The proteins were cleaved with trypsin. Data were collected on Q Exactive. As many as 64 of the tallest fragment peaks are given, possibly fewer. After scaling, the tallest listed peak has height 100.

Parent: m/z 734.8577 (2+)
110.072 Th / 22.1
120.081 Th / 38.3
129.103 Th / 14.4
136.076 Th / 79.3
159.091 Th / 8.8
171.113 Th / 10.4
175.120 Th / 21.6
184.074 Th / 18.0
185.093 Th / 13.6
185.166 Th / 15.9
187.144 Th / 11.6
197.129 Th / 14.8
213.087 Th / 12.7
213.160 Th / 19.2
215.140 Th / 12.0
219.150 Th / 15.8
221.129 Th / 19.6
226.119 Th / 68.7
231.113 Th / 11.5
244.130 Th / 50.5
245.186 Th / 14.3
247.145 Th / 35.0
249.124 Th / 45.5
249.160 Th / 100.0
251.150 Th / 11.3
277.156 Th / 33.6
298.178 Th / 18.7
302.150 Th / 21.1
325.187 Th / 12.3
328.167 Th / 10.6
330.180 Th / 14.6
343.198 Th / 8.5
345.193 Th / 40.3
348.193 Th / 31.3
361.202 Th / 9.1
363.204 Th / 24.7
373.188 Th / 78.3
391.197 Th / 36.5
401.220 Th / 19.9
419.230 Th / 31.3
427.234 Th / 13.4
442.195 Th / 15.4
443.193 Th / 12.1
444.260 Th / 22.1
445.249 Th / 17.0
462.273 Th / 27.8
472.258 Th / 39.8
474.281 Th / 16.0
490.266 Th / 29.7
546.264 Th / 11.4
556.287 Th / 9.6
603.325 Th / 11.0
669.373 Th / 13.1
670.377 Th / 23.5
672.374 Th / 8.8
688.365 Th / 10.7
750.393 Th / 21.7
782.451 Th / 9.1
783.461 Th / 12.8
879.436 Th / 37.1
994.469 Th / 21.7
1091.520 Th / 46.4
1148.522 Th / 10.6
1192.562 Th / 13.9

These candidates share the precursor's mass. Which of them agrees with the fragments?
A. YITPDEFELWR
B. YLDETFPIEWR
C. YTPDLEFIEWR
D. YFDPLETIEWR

Option A: YITPDEFELWR.

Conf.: 0.99
Peak identities:
120.081  imm(F)
136.076  imm(Y)
159.091  imm(W)
175.120  y1+
249.160  a2+
277.156  b2+
361.202  y2+
474.281  y3+
546.264  y8++
603.325  y4+
750.393  y5+
879.436  y6+
994.469  y7+
1091.520  y8+
1192.562  y9+